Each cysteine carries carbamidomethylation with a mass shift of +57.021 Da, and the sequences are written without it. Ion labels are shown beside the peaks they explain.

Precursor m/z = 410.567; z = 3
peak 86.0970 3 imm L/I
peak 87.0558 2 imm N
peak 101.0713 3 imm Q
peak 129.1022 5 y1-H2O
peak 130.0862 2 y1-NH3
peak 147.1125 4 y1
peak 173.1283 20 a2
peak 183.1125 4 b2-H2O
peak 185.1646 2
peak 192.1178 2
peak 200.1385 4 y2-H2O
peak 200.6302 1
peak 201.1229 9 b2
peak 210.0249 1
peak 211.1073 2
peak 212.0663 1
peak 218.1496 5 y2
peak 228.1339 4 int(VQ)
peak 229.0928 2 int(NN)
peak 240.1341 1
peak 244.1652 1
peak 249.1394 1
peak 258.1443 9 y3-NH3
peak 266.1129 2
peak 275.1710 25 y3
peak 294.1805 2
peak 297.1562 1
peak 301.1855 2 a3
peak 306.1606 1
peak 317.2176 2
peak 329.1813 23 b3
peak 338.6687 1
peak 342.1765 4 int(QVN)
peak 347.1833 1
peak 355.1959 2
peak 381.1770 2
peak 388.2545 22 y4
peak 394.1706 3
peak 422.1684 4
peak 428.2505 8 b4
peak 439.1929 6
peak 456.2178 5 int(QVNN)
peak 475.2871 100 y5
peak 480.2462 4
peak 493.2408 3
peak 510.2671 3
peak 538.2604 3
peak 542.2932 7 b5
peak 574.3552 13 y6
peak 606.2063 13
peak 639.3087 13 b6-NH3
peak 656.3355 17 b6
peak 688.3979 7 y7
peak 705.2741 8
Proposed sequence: TVQVNNVSLGAK (99%)
Bond coverage: 10 of 11
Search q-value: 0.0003
Observed mass: 1228.679 Da

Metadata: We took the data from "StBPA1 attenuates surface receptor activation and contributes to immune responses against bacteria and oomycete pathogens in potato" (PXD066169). The sample originates from Solanum tuberosum. The study examines how the potato immune regulator StBPA1 controls pattern-recognition receptor signalling and resistance to bacterial wilt and late blight. This run is an in vitro kinase assay in which recombinant GST-StBPA was incubated with the MBP-StBAK1 kinase domain, and phosphorylation sites on StBPA were mapped by LC-MS/MS. The sample: material: recombinant protein (GST-StBPA) in vitro kinase reaction; treatment: MBP-StBAK1 kinase domain. Cleavage enzyme: trypsin. Note that the instrument was Q Exactive.